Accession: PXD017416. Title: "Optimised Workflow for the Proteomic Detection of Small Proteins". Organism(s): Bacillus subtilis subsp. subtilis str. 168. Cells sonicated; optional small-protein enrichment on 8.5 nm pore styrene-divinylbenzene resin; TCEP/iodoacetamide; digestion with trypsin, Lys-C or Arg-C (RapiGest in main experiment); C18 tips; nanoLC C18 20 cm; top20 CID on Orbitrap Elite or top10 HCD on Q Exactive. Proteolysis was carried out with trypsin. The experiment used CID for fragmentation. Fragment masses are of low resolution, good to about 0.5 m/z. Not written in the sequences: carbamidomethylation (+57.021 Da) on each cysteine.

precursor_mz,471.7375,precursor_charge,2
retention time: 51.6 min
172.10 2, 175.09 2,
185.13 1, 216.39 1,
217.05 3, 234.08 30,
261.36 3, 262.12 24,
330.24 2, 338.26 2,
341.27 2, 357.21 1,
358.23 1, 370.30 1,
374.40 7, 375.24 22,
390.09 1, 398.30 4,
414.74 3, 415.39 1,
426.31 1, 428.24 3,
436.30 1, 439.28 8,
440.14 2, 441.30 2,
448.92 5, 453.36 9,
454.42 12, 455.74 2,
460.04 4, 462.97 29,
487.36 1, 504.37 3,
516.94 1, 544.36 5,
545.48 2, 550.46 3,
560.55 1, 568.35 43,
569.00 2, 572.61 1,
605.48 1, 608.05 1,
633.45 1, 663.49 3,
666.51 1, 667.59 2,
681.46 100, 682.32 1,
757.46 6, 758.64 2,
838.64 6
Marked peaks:
234.08,a2
262.12,b2
338.26,y2
375.24,b3
414.74,y6++
439.28,y3
440.14,y3 isotope
462.97,precursor-H2O++
504.37,b4
550.46,y4-H2O
568.35,y4
663.49,y5-H2O
681.46,y5
682.32,y5 isotope
ID: NFIETYR
Estimated confidence: confident
PTMs: none
Calculated monoisotopic mass: 941.4607 Da
Error: -0.2 ppm
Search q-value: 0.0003
Species: Bacillus subtilis
Order not shown by the fragments: Y6-R7